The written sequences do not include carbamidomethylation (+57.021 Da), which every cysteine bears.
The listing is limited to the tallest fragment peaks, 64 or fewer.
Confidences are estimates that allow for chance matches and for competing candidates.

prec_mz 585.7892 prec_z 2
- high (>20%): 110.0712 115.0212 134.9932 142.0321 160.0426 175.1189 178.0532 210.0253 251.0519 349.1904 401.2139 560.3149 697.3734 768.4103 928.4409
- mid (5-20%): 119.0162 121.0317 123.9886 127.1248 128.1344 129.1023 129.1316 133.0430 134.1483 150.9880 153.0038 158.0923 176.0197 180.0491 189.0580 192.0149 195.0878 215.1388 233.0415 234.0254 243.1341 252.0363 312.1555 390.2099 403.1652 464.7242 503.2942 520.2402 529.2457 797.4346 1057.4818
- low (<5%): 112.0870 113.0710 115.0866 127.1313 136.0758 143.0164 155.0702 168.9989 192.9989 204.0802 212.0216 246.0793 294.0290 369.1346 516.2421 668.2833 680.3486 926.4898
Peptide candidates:
- IECAHGIGGTR - 0.99
PTMs: only the fixed ones
Molecular formula: C47H79N17O16S
Theoretical neutral mass: 1169.5611 Da
Matched intensity: 40%
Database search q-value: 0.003
Stretches of unproven order: G8-T10
Matched peaks:
* 175.1189 = y1
* 390.2099 = y4
* 503.2942 = y5
* 560.3149 = y6
* 697.3734 = y7
* 349.1904 = y7^2
* 768.4103 = y8
* 928.4409 = y9
* 464.7242 = y9^2
* 1057.4818 = y10
* 529.2457 = y10^2
* 243.1341 = b2
* 403.1652 = b3
* 668.2833 = b6
* 158.0923 = y1-NH3
* 680.3486 = y7-NH3
* 520.2402 = y10-H2O^2
* 215.1388 = a2
* 369.1346 = internal CAH
* 110.0712 = Imm-H
* 112.0870 = Imm-R-NH3
* 133.0430 = Imm-C(cam)

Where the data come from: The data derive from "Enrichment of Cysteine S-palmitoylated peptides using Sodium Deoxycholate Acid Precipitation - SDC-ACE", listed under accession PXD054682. Organisms in this study: Acyrthosiphon pisum and Mus musculus. Experimental condition: material: tissue membrane protein fraction (pooled TMT mix of six tissues); tmt channels: kidney, heart, brain, liver, brown adipose tissue, white adipose tissue (2 replicates each), tissue mixture; extract: SDC-ACE enriched de-palmitoylated peptides; method: TMTpro labelling, high pH RP fractionation, Orbitrap Exploris 480, HCD; fraction: high pH fraction 01. Proteins were digested with trypsin. Precursors were fragmented using HCD.